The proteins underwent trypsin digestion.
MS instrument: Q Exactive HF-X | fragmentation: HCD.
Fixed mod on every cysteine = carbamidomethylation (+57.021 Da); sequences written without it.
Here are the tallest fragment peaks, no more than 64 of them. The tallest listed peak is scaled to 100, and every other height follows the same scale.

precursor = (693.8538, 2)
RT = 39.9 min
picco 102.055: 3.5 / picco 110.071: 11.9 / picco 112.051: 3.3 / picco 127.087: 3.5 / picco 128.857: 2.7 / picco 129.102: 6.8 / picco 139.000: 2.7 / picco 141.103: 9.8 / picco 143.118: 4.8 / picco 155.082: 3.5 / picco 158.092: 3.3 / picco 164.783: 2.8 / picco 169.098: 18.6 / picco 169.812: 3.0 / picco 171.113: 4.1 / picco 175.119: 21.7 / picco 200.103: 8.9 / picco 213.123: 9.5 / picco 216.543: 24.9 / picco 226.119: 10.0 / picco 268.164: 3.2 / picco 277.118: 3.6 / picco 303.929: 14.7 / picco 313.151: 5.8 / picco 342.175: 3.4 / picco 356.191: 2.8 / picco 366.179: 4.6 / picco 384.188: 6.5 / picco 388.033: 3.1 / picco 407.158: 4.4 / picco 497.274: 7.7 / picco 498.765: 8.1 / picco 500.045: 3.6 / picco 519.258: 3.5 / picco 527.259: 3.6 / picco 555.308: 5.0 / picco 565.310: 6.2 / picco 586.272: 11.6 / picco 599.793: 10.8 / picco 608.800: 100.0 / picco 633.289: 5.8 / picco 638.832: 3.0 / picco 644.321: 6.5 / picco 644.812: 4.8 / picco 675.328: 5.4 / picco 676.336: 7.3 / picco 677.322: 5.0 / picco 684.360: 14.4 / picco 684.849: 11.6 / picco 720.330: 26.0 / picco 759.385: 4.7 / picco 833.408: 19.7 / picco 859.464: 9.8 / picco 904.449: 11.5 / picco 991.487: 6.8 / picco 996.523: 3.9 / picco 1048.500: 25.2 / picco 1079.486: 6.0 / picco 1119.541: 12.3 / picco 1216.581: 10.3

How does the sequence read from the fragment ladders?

The precursor ion (m/z 693.8538, charge 2+) has a neutral mass of 1385.693 Da.

y series, C-terminal end first, starting from the mass of water plus a proton (19.018):
y1 175.119: +156.101 = R
y 519.258: +344.139 = a gap, left open
y 633.289: +114.031 = N
y 720.330: +87.041 = S
y 833.408: +113.078 = L/I
y 904.449: +71.041 = A
y 991.487: +87.038 = S
y 1048.500: +57.013 = G
y 1119.541: +71.041 = A
y 1216.581: +97.040 = P
Gap between the last y ion and the whole peptide (MH+): 170.12 = a gap, perhaps A + V, or G + L/I

Take a proton (1.007) as the start and read the b series from the N-terminus:
b2 171.113: +170.106 = a gap, perhaps A + V, or G + L/I
b3 268.164: +97.051 = P

Putting the steps together: <170.106>PAGSALSN<344.139>R. This is not a full sequence. Each L may be isoleucine.

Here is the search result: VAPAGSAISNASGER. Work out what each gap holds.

170.106 Da is VA, whose residues add up to 170.106.
344.139 Da is ASGE, whose residues add up to 344.133.
The peptide's calculated mass is 1385.690 Da.

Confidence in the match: 99%
Fragment matches: [(175.119, "y1"), (519.258, "y5"), (633.289, "y6"), (720.330, "y7"), (833.408, "y8"), (904.449, "y9"), (991.487, "y10"), (1048.500, "y11"), (1119.541, "y12"), (1216.581, "y13"), (608.800, "y13++"), (644.321, "y14++"), (171.113, "b2"), (268.164, "b3"), (158.092, "y1-NH3"), (599.793, "y13-H2O++"), (143.118, "a2"), (684.849, "prec-H2O++"), (141.103, "int AP-CO"), (169.098, "int AP"), (226.119, "int PAG"), (313.151, "int PAGS"), (384.188, "int PAGSA"), (497.274, "int PAGSAI"), (102.055, "imm. E")]